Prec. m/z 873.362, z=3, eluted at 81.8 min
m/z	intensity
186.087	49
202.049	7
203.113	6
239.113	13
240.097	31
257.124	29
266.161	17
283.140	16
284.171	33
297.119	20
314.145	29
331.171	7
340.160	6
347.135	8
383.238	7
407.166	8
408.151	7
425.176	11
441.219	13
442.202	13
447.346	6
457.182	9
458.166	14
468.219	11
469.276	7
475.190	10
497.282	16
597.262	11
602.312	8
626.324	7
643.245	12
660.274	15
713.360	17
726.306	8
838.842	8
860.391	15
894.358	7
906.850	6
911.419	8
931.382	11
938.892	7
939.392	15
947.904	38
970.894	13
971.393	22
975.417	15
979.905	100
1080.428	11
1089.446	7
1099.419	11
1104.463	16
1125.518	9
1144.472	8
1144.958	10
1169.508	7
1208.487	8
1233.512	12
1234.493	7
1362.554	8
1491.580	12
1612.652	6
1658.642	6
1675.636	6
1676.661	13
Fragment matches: 284.171 y2 +HK; 383.238 y3 +V; 497.282 y4 +N; 626.324 y5 +E; 713.360 y6 +S; 860.391 y7 +M(ox); 975.417 y8 +D; 1104.463 y9 +E; 1233.512 y10 +E; 1362.554 y11 +E; 1491.580 y12 +E; 1676.661 y14 +GQ; 838.842 y14^2; 931.382 y16^2 +GQ; 979.905 y17^2 +P; 186.087 b2 +GQ; 314.145 b3 +Q; 442.202 b4 +Q; 660.274 b5 +W(diox); 266.161 y2-18; 911.419 y8-64; 1169.508 y10-64; 1658.642 y14-18; 894.358 y15-17^2; 947.904 y17-64^2; 970.894 y17-18^2; 971.393 y17-17^2; 1080.428 y18-17^2; 1208.487 y20-17^2; 297.119 b3-17; 425.176 b4-17; 643.245 b5-17; 257.124 internal-QQ; 283.140 internal-PGQ; 340.160 internal-PGQG; 347.135 internal-QW(diox); 468.219 internal-PGQGQ; 475.190 internal-QQW(diox); 597.262 internal-PGQGQE
Candidate: GQQQW(diox)PGQGQEEEEDM(ox)SENVHK (highly likely)
Mods: dioxidation on W5 and oxidation on M16
Formula: C105H156N32O45S
Monoisotopic mass: 2617.0623 Da
Share of listed intensity explained: 74%
Bond coverage: 17 of 21
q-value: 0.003
Residues whose order the peaks leave open: G1-Q2, G7-Q8, G9-Q10, H21-K22

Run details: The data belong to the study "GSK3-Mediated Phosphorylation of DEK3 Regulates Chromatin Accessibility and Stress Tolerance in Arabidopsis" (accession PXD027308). Organism: Arabidopsis thaliana. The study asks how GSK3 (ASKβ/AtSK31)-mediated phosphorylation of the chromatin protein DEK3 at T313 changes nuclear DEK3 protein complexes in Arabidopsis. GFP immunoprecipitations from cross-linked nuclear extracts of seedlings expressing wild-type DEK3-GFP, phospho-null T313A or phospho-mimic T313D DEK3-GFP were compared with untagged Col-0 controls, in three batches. Recorded for this sample: material: seedling nuclei; time: 10 days old; genotype: DEK3 T313D-GFP (phospho-mimic); treatment: GFP immunoprecipitation; extract: anti-GFP pull-down of cross-linked nuclear extract. Cleavage enzyme: trypsin. Fragmentation by HCD; spectra measured on Q Exactive.